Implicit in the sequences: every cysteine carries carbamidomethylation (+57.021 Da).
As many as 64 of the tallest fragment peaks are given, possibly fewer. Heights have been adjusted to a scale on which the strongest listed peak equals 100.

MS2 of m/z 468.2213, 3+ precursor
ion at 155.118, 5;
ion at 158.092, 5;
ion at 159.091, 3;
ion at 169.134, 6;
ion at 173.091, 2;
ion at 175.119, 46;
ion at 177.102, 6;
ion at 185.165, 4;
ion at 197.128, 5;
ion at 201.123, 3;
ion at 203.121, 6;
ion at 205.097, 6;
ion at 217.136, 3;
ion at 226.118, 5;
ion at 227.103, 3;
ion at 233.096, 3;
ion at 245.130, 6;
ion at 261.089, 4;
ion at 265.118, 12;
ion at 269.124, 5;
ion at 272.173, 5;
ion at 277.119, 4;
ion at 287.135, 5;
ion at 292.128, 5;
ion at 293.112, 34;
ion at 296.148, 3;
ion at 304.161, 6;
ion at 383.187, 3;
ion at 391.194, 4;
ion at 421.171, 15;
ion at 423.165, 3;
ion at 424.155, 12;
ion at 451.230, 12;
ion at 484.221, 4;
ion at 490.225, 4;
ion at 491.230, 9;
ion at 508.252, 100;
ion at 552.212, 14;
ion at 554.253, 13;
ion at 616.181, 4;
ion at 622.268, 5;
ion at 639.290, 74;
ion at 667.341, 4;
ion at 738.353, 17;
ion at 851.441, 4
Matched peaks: 175.119: y1 +R, 304.161: y2 +E, 451.230: y3 +F, 226.118: y3²⁺, 508.252: y4 +G, 639.290: y5 +M, 738.353: y6 +V, 851.441: y7 +I, 292.128: b3 +GAY, 421.171: b4 +E, 552.212: b5 +M, 158.092: y1-NH3, 287.135: y2-NH3, 491.230: y4-NH3, 622.268: y5-NH3, 177.102: int. GF-CO, 205.097: int. GF, 217.136: int. MI-CO, 233.096: int. EM-CO, 245.130: int. MI, 261.089: int. EM, 265.118: int. YE-CO, 277.119: int. FE, 293.112: int. YE, 424.155: int. YEM
Leading candidate: GAYEMIVMGFER (confidence 99%)
Modified residues: none
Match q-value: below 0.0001
Source protein: Transporter, Tim44 family (SPO3886, Q5LLN6)
Order not shown by the fragments: G1-Y3

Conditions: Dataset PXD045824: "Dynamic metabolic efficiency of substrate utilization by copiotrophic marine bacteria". Species listed for the study: Alteromonas macleodii and Ruegeria pomeroyi DSS-3. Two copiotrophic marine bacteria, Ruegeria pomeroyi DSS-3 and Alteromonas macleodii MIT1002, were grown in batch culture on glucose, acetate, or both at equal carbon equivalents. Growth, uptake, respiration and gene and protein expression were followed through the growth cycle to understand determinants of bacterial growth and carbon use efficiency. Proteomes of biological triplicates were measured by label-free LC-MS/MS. Conditions of this sample: strain: DSS-3; material: cells; medium: acetate. Protease for the digest: trypsin. Spectra were acquired on Orbitrap Fusion.